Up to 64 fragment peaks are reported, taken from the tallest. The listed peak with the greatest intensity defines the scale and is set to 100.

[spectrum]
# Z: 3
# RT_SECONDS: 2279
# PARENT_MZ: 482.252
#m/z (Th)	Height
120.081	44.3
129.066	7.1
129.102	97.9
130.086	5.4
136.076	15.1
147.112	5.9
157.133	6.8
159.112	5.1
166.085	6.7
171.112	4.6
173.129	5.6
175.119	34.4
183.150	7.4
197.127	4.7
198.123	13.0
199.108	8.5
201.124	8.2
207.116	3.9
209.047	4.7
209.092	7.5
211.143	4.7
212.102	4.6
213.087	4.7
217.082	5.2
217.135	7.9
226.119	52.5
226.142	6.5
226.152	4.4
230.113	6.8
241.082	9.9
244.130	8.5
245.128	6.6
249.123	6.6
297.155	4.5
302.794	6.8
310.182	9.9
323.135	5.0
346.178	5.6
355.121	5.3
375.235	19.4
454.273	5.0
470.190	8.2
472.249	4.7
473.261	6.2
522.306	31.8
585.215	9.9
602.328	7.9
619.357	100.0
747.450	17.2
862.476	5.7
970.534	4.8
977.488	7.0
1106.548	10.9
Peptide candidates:
1) IPQEDDKPFTVR: 0.99
PTMs: none
Chemical formula: C64H101N17O21
Explained intensity: 61%
Cleavages seen: 8 of 11
Observed mass: 1443.734 Da
Assigned peaks:
120.08 imm. F
173.13 int. TV-CO
175.12 y1
183.15 a2
198.12 int. PQ-CO
201.12 int. TV
211.14 b2
217.14 int. PF-CO
226.12 int. PQ
244.13 int. DK
245.13 int. PF
249.12 int. FT
310.18 y5++
346.18 int. PFT
375.24 y3
470.19 int. PQED
522.31 y4
585.22 int. PQEDD
602.33 y5-NH3
619.36 y5
747.45 y6
862.48 y7
1106.55 y9

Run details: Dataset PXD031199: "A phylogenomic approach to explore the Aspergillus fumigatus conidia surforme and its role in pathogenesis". Conditions of this sample: material: conidial surface peptides (trypsin shaving); medium: potato dextrose agar. The digesting enzyme was trypsin. The instrument used was Q Exactive HF.